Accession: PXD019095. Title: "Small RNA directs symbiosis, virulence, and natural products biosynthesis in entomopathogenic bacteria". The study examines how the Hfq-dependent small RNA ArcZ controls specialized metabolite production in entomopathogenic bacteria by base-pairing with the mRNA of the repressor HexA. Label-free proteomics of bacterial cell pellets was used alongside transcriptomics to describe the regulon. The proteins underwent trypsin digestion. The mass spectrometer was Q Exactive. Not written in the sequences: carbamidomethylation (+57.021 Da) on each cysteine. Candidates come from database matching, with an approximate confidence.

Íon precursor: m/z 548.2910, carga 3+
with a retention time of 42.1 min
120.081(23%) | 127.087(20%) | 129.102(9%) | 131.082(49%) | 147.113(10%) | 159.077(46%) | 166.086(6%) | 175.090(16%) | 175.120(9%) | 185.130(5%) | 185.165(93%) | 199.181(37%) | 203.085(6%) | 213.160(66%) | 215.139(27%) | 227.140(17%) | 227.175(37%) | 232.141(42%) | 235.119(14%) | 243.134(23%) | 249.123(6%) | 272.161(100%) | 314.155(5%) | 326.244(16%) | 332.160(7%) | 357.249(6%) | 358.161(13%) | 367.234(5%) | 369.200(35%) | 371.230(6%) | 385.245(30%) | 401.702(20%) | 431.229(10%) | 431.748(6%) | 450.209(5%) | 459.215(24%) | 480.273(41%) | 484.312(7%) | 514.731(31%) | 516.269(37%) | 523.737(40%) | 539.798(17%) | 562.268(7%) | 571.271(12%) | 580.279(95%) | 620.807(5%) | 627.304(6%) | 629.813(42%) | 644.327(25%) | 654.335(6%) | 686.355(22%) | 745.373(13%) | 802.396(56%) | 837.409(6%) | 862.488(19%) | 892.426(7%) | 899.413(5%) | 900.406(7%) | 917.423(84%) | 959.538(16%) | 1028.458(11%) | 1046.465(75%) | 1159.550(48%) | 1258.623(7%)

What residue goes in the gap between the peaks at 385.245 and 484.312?
The gap amounts to 99.067; the matching residue is valine (V) at residue mass 99.068.

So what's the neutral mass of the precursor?
Take the m/z, subtract 1.00728, multiply what remains by 3, and you get 1641.851 Da.

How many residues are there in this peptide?
15 residues long.

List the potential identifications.
SAILVLEDGTQFHGR
Confidence in the match: 0.99

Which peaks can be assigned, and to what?
120.081: F immonium, 131.082: a2, 159.077: b2, 175.120: y1, 185.130: AI internal, 185.165: LV-CO internal, 199.181: IL-CO internal, 213.160: LV internal, 215.139: LE-CO internal, 227.175: IL internal, 232.141: y2, 243.134: LE internal, 272.161: b3, 314.155: y5-NH3²⁺, 326.244: ILV internal, 357.249: a4, 358.161: LED internal, 367.234: b4-H2O, 369.200: y3, 385.245: b4, 401.702: y7²⁺, 450.209: y8-H2O²⁺, 459.215: y8²⁺, 484.312: b5, 514.731: y9-H2O²⁺, 516.269: y4, 523.737: y9²⁺, 571.271: y10-H2O²⁺, 580.279: y10²⁺, 620.807: y11-H2O²⁺, 627.304: y5-NH3, 629.813: y11²⁺, 644.327: y5, 686.355: y12²⁺, 745.373: y6, 802.396: y7, 899.413: y8-H2O, 917.423: y8, 1028.458: y9-H2O, 1046.465: y9, 1159.550: y10, 1258.623: y11

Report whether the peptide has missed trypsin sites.
There are none.